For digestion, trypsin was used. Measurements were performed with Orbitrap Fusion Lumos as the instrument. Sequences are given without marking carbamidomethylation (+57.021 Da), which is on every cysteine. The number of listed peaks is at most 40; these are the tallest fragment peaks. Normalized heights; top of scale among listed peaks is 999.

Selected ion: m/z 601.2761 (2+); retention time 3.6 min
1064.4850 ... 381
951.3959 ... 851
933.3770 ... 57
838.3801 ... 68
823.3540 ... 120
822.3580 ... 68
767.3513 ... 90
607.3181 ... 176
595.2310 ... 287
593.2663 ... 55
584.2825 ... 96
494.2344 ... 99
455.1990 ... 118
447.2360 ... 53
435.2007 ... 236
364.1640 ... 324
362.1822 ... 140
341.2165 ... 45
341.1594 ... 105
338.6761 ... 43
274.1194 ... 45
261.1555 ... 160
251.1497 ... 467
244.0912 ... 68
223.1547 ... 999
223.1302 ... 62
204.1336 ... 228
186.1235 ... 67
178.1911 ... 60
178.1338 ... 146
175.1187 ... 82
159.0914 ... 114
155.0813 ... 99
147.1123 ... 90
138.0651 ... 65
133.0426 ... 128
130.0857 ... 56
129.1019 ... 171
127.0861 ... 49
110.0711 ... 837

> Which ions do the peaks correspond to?
147.1123 y1 +K, 204.1336 y2 +G, 364.1640 y3 +C, 435.2007 y4 +A, 595.2310 y5 +C, 822.3580 y7 +NI, 951.3959 y8 +E, 1064.4850 y9 +I, 251.1497 b2 +HI, 494.2344 b4 +EN, 607.3181 b5 +I, 767.3513 b6 +C, 838.3801 b7 +A, 129.1019 y1-H2O, 130.0857 y1-NH3, 186.1235 y2-H2O, 362.1822 b3-H2O, 223.1547 a2, 244.0912 int EN, 274.1194 int IC, 110.0711 H immonium, 133.0426 C(cam) immonium

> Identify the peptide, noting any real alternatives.
HIENICACGK
Estimated confidence: very high

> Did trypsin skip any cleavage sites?
No, none.

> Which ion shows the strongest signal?
The signal at m/z 223.1547 is annotated a2: the first 2 residues (HI), charge 1+, minus CO.